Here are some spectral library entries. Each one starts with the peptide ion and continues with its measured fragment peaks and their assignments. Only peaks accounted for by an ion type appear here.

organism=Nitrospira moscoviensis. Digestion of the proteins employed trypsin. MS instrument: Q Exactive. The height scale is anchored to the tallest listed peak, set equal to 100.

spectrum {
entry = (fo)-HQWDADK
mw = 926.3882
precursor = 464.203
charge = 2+
84.045	8.7 immonium Q-NH3
84.082	67.5 immonium K-NH3
88.040	10.1 immonium D
101.072	18.2 immonium Q
110.072	100.0 immonium H
129.103	62.1 y1-H2O
130.087	46.8 y1-NH3
138.067	10.8 a1
147.113	47.2 y1
166.062	38.3 b1
262.140	15.5 y2
266.125	18.3 a2
276.109	10.2 b2-H2O
294.120	21.9 b2
333.177	20.4 y3
448.204	7.7 y4
634.284	7.2 y5
}
Est. probability: 0.90